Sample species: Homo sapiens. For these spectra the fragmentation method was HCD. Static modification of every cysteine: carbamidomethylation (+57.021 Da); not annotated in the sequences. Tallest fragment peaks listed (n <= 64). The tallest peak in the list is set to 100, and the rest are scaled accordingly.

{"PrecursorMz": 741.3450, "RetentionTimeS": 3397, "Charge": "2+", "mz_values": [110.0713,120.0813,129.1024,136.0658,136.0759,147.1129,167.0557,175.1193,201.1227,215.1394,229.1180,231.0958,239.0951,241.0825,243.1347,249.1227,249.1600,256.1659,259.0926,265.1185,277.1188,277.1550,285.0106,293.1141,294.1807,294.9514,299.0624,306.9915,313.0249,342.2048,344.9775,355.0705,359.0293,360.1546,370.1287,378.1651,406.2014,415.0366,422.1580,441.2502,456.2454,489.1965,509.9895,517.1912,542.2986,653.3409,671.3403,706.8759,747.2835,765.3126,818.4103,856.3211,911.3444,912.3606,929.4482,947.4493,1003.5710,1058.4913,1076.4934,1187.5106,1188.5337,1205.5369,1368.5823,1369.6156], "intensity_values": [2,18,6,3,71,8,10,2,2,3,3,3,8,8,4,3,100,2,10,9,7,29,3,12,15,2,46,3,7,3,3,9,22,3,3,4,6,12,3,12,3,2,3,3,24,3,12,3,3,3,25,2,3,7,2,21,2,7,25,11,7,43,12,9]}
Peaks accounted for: 120.0813 Imm-F | 129.1024 y1-H2O | 136.0759 Imm-Y | 147.1129 y1 | 231.0958 int ET | 241.0825 int EE-H2O | 249.1227 int TF | 249.1600 a2 | 259.0926 int EE | 265.1185 int YE-CO | 277.1188 int EF | 277.1550 b2 | 293.1141 int YE | 294.1807 y2 | 360.1546 int FET-H2O | 378.1651 int FET | 406.2014 b3 | 422.1580 int YEE | 441.2502 y3 | 542.2986 y4 | 671.3403 y5 | 818.4103 y6 | 929.4482 y7-H2O | 947.4493 y7 | 1058.4913 y8-H2O | 1076.4934 y8 | 1205.5369 y9
Putative peptide: LYEEEFETFFK - 99%
Modified residues: none | Cleavages seen: 9 of 10 | Protein: Putative F-box/LRR-repeat protein 21 (FBXL21P, Q9UKT6) | Organism: Homo sapiens | Observed mass: 1480.675 Da